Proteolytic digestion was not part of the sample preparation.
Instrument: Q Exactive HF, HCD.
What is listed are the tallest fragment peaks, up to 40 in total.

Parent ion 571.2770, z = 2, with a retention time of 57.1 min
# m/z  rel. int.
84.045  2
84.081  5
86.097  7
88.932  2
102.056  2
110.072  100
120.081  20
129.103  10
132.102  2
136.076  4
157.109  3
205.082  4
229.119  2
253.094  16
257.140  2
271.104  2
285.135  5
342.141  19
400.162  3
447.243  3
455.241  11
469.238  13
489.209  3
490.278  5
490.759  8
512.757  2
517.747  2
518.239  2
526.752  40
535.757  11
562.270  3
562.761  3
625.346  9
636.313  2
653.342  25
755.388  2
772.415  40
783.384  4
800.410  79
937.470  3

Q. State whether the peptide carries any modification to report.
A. No modifications to list.

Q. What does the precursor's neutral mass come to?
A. Applying (m/z − 1.00728) × 2 yields 1140.539 Da.

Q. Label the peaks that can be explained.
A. Imm-L/I = 86.097 | Imm-H = 110.072 | Imm-F = 120.081 | Imm-Y = 136.076 | y(2) = 205.082 | int(HD) = 253.094 | int(FH-CO) = 257.140 | int(FH) = 285.135 | y(3) = 342.141 | int(FHD) = 400.162 | b(7)²⁺ = 469.238 | y(4) = 489.209 | b(4) = 490.278 | b(8)-H2O²⁺ = 517.747 | b(8)-NH3²⁺ = 518.239 | b(8)²⁺ = 526.752 | parent-H2O²⁺ = 562.270 | parent-NH3²⁺ = 562.761 | a(5) = 625.346 | b(5)-NH3 = 636.313 | b(5) = 653.342 | a(6) = 772.415 | b(6)-NH3 = 783.384 | b(6) = 800.410 | b(7) = 937.470

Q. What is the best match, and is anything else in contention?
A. RLYGYFHDA, probability 0.99

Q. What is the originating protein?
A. Aurora kinase A (AURKA, O14965), residues 195 to 203.

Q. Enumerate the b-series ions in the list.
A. b4, b5, b6, b7 and b8.